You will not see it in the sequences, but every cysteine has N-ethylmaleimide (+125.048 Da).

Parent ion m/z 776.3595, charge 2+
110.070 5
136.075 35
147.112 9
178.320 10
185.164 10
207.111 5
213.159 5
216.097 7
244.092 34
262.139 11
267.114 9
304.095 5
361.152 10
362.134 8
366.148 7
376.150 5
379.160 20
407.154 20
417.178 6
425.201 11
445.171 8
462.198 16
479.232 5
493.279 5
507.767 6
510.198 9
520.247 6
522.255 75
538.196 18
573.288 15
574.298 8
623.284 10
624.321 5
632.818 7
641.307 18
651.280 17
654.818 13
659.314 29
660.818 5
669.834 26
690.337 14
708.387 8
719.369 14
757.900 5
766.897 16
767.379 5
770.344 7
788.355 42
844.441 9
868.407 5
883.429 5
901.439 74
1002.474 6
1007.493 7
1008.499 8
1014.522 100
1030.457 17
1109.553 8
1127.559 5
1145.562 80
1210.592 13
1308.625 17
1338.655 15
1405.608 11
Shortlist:
* GDAYMLIEHPYDK [secure, 99%]
PTMs: none; Precursor error: -2.0 ppm; Share of listed intensity explained: 74%; Cleavages seen: 11 of 12; Protein match: Putative signal sequence binding protein (FGENESH: predicted gene_9.52, A0A0K3CK94); Observed mass: 1550.704 Da
Fragment matches: {"y1": 147.11, "y2": 262.14, "y3": 425.20, "y4": 522.26, "y5": 659.31, "y6": 788.36, "y7": 901.44, "y8": 1014.52, "y8++": 507.77, "y9": 1145.56, "y9++": 573.29, "y10": 1308.63, "y10++": 654.82, "y11++": 690.34, "b3": 244.09, "b4": 407.15, "b5": 538.20, "b6": 651.28, "b9": 1030.46, "b12": 1405.61, "y5-H2O": 641.31, "y6-H2O": 770.34, "y7-H2O": 883.43, "y9-H2O": 1127.56, "a3": 216.10, "a4": 379.16, "a5": 510.20, "a6": 623.28, "a9": 1002.47, "internal-AYM": 366.15, "internal-PYD": 376.15, "internal-AYML": 479.23, "internal-LIEH": 493.28, "imm H": 110.07, "imm Y": 136.08}

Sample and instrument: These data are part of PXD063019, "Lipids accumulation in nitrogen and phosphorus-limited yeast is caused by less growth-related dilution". Species listed for the study: Yarrowia lipolytica and Rhodotorula toruloides. Sample conditions: strain: IFO0880; material: cells; method: label-free data-dependent acquisition, Orbitrap Fusion Lumos. The enzyme used for digestion was trypsin. The method of fragmentation was HCD.